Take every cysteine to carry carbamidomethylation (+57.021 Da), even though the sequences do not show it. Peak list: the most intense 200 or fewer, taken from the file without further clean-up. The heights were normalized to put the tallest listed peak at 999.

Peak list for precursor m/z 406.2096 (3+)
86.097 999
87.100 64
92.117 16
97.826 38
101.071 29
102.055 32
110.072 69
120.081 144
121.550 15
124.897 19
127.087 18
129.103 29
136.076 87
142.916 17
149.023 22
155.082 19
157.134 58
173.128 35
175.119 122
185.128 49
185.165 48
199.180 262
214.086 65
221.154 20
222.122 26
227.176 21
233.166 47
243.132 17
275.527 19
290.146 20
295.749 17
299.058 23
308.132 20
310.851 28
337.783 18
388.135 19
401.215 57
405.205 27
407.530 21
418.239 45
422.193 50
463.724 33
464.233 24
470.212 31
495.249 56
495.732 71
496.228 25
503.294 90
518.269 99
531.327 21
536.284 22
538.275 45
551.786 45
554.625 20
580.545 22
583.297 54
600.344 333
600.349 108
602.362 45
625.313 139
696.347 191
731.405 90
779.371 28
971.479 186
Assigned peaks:
- 175.119: y1+ +R
- 401.215: y3+ +PE
- 538.275: y4+ +H
- 625.313: y5+ +S
- 696.347: y6+ +A
- 422.193: y7++ +M[+15.9949]
- 495.732: y8++ +F
- 227.176: b2+ +LL
- 199.180: a2+
- 86.097: immonium L/I
- 102.055: immonium E
- 110.072: immonium H
- 120.081: immonium F
- 87.100: immonium L/I 13C
Sequence: LLFM[+15.9949]ASHPER
Est. probability: 0.99
PTMs: oxidation on M4
Explained intensity: 50%
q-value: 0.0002
Protein match: Arginine N-succinyltransferase subunit alpha (astA, P80357)
Position in protein: 146-155
Residues the ladder does not order: P8-E9

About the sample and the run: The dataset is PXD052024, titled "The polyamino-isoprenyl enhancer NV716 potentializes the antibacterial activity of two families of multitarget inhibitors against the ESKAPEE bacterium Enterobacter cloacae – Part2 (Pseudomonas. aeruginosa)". Sample source (organism): Pseudomonas aeruginosa BWHPSA046. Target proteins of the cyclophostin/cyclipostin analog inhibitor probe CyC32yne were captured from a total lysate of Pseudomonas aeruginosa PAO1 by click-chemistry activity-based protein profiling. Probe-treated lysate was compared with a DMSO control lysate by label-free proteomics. Recorded for this sample: strain: PAO1; material: total cell lysate; extract: streptavidin enrichment of desthiobiotin-clicked proteins. Enzymatic digestion was performed using trypsin. Which instrument? Q Exactive Plus. Where isotope peaks gave a fragment's charge, it was converted to its singly charged m/z.